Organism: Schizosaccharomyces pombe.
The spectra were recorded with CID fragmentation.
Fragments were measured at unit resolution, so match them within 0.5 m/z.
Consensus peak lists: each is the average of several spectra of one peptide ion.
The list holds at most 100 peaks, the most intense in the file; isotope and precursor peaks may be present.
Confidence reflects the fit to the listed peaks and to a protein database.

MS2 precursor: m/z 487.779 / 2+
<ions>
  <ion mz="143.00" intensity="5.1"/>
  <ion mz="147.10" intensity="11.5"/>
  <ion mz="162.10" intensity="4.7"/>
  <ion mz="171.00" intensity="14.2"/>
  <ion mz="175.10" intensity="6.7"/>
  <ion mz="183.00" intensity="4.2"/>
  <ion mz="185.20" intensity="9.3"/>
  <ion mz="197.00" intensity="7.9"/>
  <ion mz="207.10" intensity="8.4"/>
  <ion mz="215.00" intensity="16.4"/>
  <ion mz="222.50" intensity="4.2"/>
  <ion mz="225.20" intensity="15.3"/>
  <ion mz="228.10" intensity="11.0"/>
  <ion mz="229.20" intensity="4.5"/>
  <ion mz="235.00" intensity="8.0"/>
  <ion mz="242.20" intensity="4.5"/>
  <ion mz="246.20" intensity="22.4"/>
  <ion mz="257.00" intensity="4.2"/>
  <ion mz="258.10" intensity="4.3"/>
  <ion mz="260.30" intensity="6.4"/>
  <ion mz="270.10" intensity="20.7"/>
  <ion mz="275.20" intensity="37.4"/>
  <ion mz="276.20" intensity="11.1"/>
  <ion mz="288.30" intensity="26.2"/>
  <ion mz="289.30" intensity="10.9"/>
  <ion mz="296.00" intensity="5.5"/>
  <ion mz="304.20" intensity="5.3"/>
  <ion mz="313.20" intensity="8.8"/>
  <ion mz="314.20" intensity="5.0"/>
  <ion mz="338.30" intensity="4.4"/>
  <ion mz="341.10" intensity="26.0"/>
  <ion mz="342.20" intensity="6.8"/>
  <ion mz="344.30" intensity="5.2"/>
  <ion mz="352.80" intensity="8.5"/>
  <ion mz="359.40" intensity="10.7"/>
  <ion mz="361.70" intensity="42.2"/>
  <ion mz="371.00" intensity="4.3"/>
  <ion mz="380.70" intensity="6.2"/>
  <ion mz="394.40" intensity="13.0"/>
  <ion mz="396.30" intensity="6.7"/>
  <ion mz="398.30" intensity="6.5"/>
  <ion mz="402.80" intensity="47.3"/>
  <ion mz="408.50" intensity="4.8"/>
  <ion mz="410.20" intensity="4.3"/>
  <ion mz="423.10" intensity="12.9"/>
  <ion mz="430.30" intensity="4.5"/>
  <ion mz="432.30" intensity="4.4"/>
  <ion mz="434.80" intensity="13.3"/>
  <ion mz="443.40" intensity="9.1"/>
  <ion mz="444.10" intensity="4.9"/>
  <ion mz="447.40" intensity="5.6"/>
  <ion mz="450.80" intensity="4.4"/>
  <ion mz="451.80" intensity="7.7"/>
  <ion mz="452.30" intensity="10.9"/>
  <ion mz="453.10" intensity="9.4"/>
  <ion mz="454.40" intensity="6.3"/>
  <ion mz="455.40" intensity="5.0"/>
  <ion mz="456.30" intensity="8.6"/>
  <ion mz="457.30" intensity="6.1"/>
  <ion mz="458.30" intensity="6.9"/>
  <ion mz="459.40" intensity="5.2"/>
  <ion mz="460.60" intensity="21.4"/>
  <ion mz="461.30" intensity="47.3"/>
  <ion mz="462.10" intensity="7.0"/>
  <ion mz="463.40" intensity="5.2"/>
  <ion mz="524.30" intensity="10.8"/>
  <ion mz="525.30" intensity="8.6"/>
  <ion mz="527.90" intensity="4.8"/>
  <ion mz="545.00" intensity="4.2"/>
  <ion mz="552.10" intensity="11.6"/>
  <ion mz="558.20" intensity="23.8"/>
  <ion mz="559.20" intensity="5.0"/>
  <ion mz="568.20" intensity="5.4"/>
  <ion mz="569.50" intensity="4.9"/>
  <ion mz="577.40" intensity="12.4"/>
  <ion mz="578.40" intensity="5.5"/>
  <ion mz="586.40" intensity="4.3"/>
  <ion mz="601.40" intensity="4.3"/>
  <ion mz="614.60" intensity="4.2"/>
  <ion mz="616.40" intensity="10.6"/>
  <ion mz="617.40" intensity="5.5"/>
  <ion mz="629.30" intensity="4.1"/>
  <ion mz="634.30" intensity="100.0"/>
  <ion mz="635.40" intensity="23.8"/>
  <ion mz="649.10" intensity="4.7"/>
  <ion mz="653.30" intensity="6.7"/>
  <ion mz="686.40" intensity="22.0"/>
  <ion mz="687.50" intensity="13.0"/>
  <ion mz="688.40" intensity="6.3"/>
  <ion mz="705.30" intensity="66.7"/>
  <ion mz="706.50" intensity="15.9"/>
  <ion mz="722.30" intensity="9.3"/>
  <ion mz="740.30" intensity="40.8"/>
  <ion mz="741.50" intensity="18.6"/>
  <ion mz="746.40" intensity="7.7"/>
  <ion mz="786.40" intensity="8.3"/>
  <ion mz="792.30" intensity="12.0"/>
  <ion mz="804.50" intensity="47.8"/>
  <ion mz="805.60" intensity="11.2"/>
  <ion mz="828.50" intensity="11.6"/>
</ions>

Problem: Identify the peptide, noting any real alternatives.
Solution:
1) GIVAGTSLEK [99%]

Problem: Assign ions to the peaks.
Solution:
  143.00 a(2)+
  147.10 y(1)+
  171.00 b(2)+
  242.20 a(3)+
  258.10 y(2)-H2O+
  270.10 b(3)+
  313.20 a(4)+
  341.10 b(4)+
  398.30 b(5)+
  402.80 y(8)++
  568.20 b(7)-H2O+
  577.40 y(5)+
  578.40 y(5)+ isotope
  586.40 b(7)+
  634.30 y(6)+
  635.40 y(6)+ isotope
  705.30 y(7)+
  786.40 y(8)-H2O+
  804.50 y(8)+
  805.60 y(8)+ isotope
  828.50 b(9)+

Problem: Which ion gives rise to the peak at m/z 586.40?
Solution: The ion observed at m/z 586.40 is b(7)+. It represents the first 7 residues (GIVAGTS), charge 1+.

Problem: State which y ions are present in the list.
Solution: y1, y5, y6, y7 and y8.

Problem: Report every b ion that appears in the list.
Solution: b2, b3, b4, b5, b7 and b9.